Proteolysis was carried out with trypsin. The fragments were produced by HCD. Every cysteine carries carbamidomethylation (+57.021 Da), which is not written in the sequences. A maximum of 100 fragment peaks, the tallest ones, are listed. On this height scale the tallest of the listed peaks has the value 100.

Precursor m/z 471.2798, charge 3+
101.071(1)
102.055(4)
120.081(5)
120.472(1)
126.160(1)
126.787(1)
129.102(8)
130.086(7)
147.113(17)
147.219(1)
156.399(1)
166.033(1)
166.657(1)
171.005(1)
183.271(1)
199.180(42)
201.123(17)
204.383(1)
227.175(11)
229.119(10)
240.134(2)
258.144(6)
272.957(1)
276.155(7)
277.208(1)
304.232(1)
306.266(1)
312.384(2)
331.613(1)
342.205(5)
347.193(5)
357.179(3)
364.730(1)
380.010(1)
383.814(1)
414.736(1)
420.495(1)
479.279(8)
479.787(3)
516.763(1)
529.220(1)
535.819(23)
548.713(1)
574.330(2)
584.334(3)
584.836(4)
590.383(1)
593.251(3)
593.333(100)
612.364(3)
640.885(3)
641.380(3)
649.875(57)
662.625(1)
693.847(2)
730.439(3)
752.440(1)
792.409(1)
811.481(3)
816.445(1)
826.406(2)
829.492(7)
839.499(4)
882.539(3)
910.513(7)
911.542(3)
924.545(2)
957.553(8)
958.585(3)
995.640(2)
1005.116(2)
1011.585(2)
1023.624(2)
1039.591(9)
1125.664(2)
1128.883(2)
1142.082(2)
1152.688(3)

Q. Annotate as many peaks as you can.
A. immonium Q at 101.071, immonium E at 102.055, y1-H2O+ at 129.102, y1-NH3+ at 130.086, y1+ at 147.113, a2+ at 199.180, int LD-CO at 201.123, b2+ at 227.175, int LD at 229.119, y2-H2O+ at 258.144, y2+ at 276.155, b3+ at 342.205, y3+ at 347.193, int DLQ at 357.179, y8++ at 479.279, y9++ at 535.819, y10-H2O++ at 584.334, y10-H2O++ iso1 at 584.836, y10++ at 593.333, y11++ at 649.875, y7-H2O+ at 811.481, y7+ at 829.492, y8+ at 957.553

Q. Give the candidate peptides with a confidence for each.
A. LLDLQVRVQAEK
How sure: 0.99

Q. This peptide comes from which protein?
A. Nesprin-3 (SYNE3, Q6ZMZ3), residues 564 to 575.